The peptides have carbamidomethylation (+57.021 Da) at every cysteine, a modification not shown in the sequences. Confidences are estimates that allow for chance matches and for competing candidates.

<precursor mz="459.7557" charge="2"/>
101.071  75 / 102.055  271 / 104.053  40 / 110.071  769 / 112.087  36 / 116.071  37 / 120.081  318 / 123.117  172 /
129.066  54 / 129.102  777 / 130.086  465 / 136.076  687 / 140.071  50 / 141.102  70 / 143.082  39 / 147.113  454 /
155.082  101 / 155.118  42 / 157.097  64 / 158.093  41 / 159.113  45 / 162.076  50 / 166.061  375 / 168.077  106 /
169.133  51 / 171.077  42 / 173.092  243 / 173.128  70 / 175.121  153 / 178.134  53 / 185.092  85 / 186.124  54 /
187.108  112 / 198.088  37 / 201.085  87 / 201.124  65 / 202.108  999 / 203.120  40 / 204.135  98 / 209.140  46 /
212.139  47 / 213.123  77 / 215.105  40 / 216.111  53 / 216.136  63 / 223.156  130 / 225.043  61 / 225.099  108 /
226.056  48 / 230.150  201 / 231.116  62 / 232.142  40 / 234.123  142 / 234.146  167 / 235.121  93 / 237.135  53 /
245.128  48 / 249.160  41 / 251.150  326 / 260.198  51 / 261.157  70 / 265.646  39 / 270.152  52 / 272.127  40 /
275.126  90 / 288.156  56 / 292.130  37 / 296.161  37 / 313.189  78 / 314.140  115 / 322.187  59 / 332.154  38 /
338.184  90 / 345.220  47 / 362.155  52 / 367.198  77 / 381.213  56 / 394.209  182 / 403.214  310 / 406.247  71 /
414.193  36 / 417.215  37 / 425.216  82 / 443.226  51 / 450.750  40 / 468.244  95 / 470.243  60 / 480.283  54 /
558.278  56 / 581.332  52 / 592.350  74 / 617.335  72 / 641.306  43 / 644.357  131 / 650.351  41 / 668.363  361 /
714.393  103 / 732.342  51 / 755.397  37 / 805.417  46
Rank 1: IHSLSFSK [confident, 99%]
Modified residues: none
Formula: C42H67N11O12
Monoisotopic mass: 917.4971 Da
Mass error: -0.2 ppm
Matched intensity: 40%
Backbone bonds with an ion: 7 of 7
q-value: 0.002
Observed mass: 917.497 Da
Identified fragments: 129.102 (y1-H2O); 110.071 (immonium H); 130.086 (y1-NH3); 147.113 (y1); 668.363 (y6); 251.150 (b2); 120.081 (immonium F); 403.214 (y7++); 394.209 (y7-H2O++); 234.146 (y2); 223.156 (a2); 468.244 (y4); 338.184 (b3); 425.216 (int. HSLS); 216.136 (y2-H2O); 381.213 (y3); 288.156 (int. SLS); 581.332 (y5); 805.417 (y7); 650.351 (y6-H2O); 450.750 (precursor-H2O++)

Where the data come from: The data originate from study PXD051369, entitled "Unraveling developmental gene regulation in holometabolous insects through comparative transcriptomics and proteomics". The sample is from Bombyx mori. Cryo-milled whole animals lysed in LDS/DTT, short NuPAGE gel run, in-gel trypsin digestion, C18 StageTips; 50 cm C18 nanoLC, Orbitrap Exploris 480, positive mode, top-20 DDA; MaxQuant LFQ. The sample: material: whole animal; time: egg, freshly laid (white); stage: egg. Cleavage enzyme: trypsin. MS2 spectra: HCD, acquired on Orbitrap Exploris 480.